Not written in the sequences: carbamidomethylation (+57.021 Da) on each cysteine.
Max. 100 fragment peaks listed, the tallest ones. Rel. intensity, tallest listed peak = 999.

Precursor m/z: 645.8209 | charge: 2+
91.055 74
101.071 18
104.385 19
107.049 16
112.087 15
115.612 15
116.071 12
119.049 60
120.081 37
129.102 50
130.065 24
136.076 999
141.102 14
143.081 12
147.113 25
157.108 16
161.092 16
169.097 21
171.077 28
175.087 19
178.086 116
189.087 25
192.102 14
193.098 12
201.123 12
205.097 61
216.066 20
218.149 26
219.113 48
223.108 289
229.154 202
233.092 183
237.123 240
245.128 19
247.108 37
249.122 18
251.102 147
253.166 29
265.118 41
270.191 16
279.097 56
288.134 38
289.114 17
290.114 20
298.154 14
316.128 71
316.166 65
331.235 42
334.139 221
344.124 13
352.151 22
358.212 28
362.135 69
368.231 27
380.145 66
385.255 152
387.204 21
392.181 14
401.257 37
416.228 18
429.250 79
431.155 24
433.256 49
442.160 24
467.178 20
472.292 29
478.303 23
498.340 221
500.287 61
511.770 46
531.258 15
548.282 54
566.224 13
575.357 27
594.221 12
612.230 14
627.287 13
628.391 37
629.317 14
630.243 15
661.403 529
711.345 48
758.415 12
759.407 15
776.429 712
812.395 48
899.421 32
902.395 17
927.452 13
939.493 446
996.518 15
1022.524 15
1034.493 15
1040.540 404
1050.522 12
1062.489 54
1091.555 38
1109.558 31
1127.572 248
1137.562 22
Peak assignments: 229.15 y2, 385.26 y3, 498.34 y4, 661.40 y5, 776.43 y6, 939.49 y7, 1040.54 y8, 1127.57 y9, 251.10 b2, 352.15 b3, 630.24 b5, 1062.49 b8, 368.23 y3-NH3, 758.42 y6-H2O, 759.41 y6-NH3, 1022.52 y8-H2O, 511.77 y8-H2O++, 1109.56 y9-H2O, 233.09 b2-H2O, 334.14 b3-H2O, 612.23 b5-H2O, 223.11 a2, 1034.49 a8, 161.09 ST-CO internal, 171.08 ST-H2O internal, 189.09 ST internal, 237.12 TY-CO internal, 247.11 TY-H2O internal, 265.12 TY internal, 270.19 LR internal, 279.10 YD internal, 362.14 TYD-H2O internal, 380.15 TYD internal, 392.18 DYL internal, 433.26 YLR internal, 442.16 YDY internal, 467.18 STYD internal, 548.28 DYLR internal, 112.09 imm R-NH3, 136.08 imm Y
Possible sequences: {"YSTYDYLRPL": 0.99}
Mods: none; Formula: C61H87N13O18; Calculated monoisotopic mass: 1289.6292 Da; Error: -1.5 ppm; Intensity explained: 76%; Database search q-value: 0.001; Protein: Sialic acid-specific 9-O-acetylesterase (PBR_0354, D8DY05); Organism: Segatella baroniae; Residues the ladder does not order: P9-L10

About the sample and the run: The material is from Segatella baroniae B14. Conditions of this sample: strain: B14; material: cells; medium: M2-B. Proteins were digested with trypsin. Note that the data were acquired on Q Exactive HF with HCD fragmentation.